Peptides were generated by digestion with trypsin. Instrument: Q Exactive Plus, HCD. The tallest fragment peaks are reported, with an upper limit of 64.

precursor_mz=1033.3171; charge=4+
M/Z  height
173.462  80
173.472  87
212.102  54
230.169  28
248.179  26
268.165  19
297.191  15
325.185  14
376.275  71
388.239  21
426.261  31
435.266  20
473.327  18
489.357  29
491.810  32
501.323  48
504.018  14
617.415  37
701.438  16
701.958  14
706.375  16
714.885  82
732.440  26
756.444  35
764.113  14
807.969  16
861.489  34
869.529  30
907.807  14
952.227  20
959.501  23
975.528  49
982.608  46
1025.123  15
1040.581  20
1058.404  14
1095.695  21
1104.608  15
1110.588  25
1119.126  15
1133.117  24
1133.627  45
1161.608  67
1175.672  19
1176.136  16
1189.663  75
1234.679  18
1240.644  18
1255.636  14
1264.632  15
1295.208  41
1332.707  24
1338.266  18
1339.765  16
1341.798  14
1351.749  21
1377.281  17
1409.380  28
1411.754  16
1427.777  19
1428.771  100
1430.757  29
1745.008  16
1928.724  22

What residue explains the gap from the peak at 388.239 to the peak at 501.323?
Gap of 113.084 observed, consistent with residue mass 113.084 for leucine or isoleucine (L/I).

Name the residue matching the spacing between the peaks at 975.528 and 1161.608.
A residue mass of 186.079, that of tryptophan (W), matches the observed gap of 186.080.

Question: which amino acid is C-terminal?
K, lysine.

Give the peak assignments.
376.28 = y1 | 489.36 = y2 | 617.42 = y3 | 732.44 = y4 | 861.49 = y5 | 975.53 = y6 | 1161.61 = y7 | 1428.77 = y10 | 714.89 = y10++ | 388.24 = b2 | 501.32 = b3 | 756.44 = b6 | 869.53 = b7 | 982.61 = b8 | 1095.70 = b9 | 1040.58 = b18++ | 1104.61 = b20++ | 1133.12 = b21++ | 1189.66 = b22++ | 1295.21 = b24++ | 1351.75 = b25++ | 1411.75 = y10-NH3 | 706.38 = y10-NH3++ | 473.33 = a3 | 212.10 = internal-PN | 268.17 = internal-IPG | 325.19 = internal-LPN | 230.17 = tag ion | 1133.63 = b21++ iso1

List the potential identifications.
[TMT6plex]-ASIPGTLLITEGTFIAQHAGGLPNIPGIWNEDQIK[TMT6plex] 0.99